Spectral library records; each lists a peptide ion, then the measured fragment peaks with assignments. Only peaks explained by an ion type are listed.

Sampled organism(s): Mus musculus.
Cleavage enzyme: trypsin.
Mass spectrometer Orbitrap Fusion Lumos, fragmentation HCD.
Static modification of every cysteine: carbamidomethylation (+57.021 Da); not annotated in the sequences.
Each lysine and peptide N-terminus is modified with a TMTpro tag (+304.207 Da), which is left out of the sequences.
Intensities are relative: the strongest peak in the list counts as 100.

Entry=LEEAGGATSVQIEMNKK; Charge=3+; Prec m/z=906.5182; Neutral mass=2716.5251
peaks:
305.215|74% = tag ion
390.304|31% = a1
418.299|94% = b1
451.321|83% = y1
547.342|68% = b2
564.857|27% = y4++
676.384|100% = b3
747.422|69% = b4
749.953|22% = y7++
804.445|39% = b5
861.466|67% = b6
883.622|31% = y2
904.507|17% = a7
932.504|65% = b7
997.664|40% = y3
1033.548|37% = b8
1102.568|42% = b9-H2O
1120.581|40% = b9
1128.706|33% = y4
1201.645|23% = b10-H2O
1219.650|25% = b10
1257.745|47% = y5
1347.712|27% = b11
1370.842|26% = y6
1498.904|22% = y7
Reliability: confident

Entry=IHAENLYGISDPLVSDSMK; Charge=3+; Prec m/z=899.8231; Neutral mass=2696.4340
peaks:
183.149|19% = int. PL-CO
211.144|19% = int. PL
278.183|11% = b2++
305.215|10% = tag ion
313.701|8% = b3++
378.223|17% = b4++
418.299|21% = b1
426.238|6% = b5-H2O++
435.244|100% = b5++
451.321|35% = y1
482.782|10% = b6-H2O++
491.786|56% = b6++
555.357|18% = b2
573.318|16% = b7++
582.363|13% = y2
601.829|47% = b8++
626.397|8% = b3
669.394|31% = y3
750.395|6% = b11-H2O++
755.436|11% = b4
759.399|10% = b11++
784.420|16% = y4
869.480|14% = b5
871.453|53% = y5
970.520|14% = y6
982.565|16% = b6
1145.626|10% = b7
1180.664|19% = y8
1202.650|8% = b8
1517.799|7% = b11
Reliability: confident

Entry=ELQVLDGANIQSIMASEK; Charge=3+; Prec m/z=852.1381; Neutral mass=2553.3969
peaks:
286.140|16% = int. LDG
305.215|22% = tag ion
356.193|12% = int. NIQ
358.137|16% = int. DGAN
434.258|22% = b1
451.321|72% = y1
547.342|19% = b2
580.362|28% = y2
667.395|75% = y3
675.400|77% = b3
738.433|42% = y4
774.469|100% = b4
869.473|54% = y5
887.554|45% = b5
982.560|15% = y6
1002.578|37% = b6
1059.604|17% = b7
1069.589|22% = y7
1130.638|17% = b8
1197.642|10% = y8
1244.681|37% = b9
Reliability: confident